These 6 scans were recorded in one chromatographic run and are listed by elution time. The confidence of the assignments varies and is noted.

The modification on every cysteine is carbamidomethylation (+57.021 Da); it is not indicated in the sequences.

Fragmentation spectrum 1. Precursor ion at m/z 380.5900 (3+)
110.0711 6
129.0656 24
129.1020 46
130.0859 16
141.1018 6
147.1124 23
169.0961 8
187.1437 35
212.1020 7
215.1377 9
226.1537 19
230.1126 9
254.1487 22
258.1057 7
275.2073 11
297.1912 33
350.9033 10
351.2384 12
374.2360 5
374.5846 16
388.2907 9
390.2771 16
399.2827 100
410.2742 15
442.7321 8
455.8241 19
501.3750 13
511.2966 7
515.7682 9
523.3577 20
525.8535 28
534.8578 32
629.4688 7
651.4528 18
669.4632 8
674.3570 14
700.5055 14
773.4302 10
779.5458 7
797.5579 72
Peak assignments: 147.1124 = y1 | 275.2073 = y2 | 388.2907 = y3 | 501.3750 = y4 | 629.4688 = y5 | 700.5055 = y6 | 797.5579 = y7 | 399.2827 = y7²⁺ | 455.8241 = y8²⁺ | 534.8578 = y10²⁺ | 129.0656 = b2 | 230.1126 = b3 | 129.1020 = y1-H2O | 130.0859 = y1-NH3 | 525.8535 = y10-H2O²⁺ | 212.1020 = b3-H2O | 374.5846 = p-H2O³⁺ | 141.1018 = internal PA-CO | 169.0961 = internal PA | 187.1437 = internal TL-CO | 215.1377 = internal TL | 297.1912 = internal PAK | 410.2742 = internal LPAK | 523.3577 = internal PAKLL | 651.4528 = internal PAKLLK
Peptide matches: {"AGTLPAKLLKK": "90%"}
Bond coverage: 10 of 10; Order taken from the database: none

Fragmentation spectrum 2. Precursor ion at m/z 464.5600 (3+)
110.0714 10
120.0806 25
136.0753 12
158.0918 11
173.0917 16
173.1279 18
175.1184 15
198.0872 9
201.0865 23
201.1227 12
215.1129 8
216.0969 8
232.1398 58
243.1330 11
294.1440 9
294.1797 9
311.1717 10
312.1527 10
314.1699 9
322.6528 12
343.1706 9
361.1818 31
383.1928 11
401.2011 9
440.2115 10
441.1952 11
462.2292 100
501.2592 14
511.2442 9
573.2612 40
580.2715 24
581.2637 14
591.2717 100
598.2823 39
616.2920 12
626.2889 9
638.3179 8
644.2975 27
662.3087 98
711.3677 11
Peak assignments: 175.1184 = y1 | 232.1398 = y2 | 361.1818 = y3 | 462.2292 = y4 | 591.2717 = y5 | 662.3087 = y6 | 216.0969 = b2 | 616.2920 = b6 | 158.0918 = y1-NH3 | 215.1129 = y2-NH3 | 343.1706 = y3-H2O | 573.2612 = y5-H2O | 644.2975 = y6-H2O | 322.6528 = y6-H2O²⁺ | 198.0872 = b2-H2O | 311.1717 = b3-H2O | 312.1527 = b3-NH3 | 440.2115 = b4-H2O | 441.1952 = b4-NH3 | 511.2442 = b5-H2O | 598.2823 = b6-H2O | 711.3677 = b7-H2O | 173.0917 = internal EA-CO | 173.1279 = internal SL-CO | 201.0865 = internal EA | 201.1227 = internal SL | 243.1330 = internal LE | 314.1699 = internal LEA | 401.2011 = internal SLEA
Peptide matches: {"QSLEASLAETEGR picked at isotope +1": "90%"}
Bond coverage: 8 of 12; Order taken from the database: Q1-S2, L3-S6

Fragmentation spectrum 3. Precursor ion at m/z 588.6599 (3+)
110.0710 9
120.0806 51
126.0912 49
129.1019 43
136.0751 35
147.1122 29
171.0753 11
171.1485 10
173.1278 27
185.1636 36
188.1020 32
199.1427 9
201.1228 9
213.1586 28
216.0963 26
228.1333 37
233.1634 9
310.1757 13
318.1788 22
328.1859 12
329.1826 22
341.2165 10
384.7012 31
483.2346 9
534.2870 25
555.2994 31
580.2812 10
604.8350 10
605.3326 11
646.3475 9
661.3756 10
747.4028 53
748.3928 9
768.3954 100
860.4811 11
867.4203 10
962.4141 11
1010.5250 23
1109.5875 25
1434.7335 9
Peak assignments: 147.1122 = y1 | 534.2870 = y5 | 768.3954 = y7 | 384.7012 = y7²⁺ | 1010.5250 = y9 | 1109.5875 = y10 | 555.2994 = y10²⁺ | 604.8350 = y11²⁺ | 661.3756 = y12²⁺ | 328.1859 = b6²⁺ | 129.1019 = y1-H2O | 110.0710 = Imm-H | 605.3326 = y11²⁺ iso1
Peptide matches: {"(ac)-NTGKIVVELPHSVNSK": "85%"}
Bond coverage: 7 of 15; Order taken from the database: N1-K4, E8-L9, P10-H11, S12-S15

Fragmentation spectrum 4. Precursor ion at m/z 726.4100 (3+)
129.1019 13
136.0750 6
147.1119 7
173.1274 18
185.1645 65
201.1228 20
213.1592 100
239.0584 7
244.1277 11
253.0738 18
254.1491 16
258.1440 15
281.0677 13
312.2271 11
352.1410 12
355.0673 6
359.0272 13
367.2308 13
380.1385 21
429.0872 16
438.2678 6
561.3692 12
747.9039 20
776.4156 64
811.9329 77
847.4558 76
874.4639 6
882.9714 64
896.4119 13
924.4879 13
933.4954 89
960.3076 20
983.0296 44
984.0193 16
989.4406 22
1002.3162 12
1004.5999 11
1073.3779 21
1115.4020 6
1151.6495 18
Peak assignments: 147.1119 = y1 | 561.3692 = y5 | 1151.6495 = y10 | 747.9039 = y14²⁺ | 776.4156 = y15²⁺ | 811.9329 = y16²⁺ | 847.4558 = y17²⁺ | 882.9714 = y18²⁺ | 933.4954 = y19²⁺ | 983.0296 = y20²⁺ | 213.1592 = b2 | 312.2271 = b3 | 129.1019 = y1-H2O | 201.1228 = y2-NH3 | 874.4639 = y18-NH3²⁺ | 924.4879 = y19-H2O²⁺ | 185.1645 = a2 | 244.1277 = internal TAA
Peptide matches: {"VLVTAAAGGTGQFAMQLSKKAK": "99%"}
Bond coverage: 10 of 21; Order taken from the database: V1-L2, G9-Q12, F13-L17, S18-A21

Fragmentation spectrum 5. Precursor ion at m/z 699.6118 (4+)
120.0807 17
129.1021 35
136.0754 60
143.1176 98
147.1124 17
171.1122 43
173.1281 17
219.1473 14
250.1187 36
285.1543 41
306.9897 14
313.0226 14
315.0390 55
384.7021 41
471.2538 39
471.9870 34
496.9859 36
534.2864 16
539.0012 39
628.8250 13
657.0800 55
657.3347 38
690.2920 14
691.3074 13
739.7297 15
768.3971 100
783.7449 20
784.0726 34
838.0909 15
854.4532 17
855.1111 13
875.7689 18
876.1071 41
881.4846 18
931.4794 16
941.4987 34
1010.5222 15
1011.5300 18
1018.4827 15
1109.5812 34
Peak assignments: 147.1124 = y1 | 534.2864 = y5 | 768.3971 = y7 | 384.7021 = y7²⁺ | 881.4846 = y8 | 1010.5222 = y9 | 1109.5812 = y10 | 875.7689 = y23³⁺ | 657.0800 = y23⁴⁺ | 171.1122 = b2 | 285.1543 = b3 | 129.1021 = y1-H2O | 143.1176 = a2 | 136.0754 = Imm-Y | 657.3347 = y23⁴⁺ iso1 | 876.1071 = y23³⁺ iso1 | 1011.5300 = y9 iso1
Peptide matches: {"AVNYM(ox)YMGKNTGKIVVELPHSVNSK": "45%", "AVNYMYM(ox)GKNTGKIVVELPHSVNSK": "45%"}
Too few site-determining ions to place the modification firmly.

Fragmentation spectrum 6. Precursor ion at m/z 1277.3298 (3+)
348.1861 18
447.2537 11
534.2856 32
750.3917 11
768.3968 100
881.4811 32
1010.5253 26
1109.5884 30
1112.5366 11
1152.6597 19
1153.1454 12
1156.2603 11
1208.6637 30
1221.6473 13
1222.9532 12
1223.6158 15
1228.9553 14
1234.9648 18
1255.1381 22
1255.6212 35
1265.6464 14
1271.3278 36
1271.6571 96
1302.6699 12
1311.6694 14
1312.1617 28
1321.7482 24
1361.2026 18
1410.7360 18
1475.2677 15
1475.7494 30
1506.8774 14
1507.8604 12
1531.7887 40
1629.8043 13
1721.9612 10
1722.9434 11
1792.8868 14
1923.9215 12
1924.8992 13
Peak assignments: 348.1861 = y3 | 447.2537 = y4 | 534.2856 = y5 | 768.3968 = y7 | 881.4811 = y8 | 1010.5253 = y9 | 1109.5884 = y10 | 1208.6637 = y11 | 1321.7482 = y12 | 1506.8774 = y14 | 1721.9612 = y16 | 1221.6473 = b11 | 1629.8043 = b14 | 1792.8868 = b15 | 1923.9215 = b16 | 1255.1381 = b22²⁺ | 1311.6694 = b23²⁺ | 1361.2026 = b24²⁺ | 1410.7360 = b25²⁺ | 1475.2677 = b26²⁺ | 1531.7887 = b27²⁺ | 750.3917 = y7-H2O | 1302.6699 = b23-H2O²⁺ | 1271.3278 = p-H2O³⁺ | 1271.6571 = p-NH3³⁺ | 1312.1617 = b23²⁺ iso1
Peptide matches: {"FTGLESIFRAVNYMYMGKNTGKIVVELPHSVNSK": "90%"}
Bond coverage: 15 of 33; Order taken from the database: F1-V11, N12-M14, G17-K18, N19-T20, G21-K22, P28-H29, N32-K34

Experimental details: Source organism: Homo sapiens. Protein digestion was performed with trypsin. MS/MS fragmentation: HCD.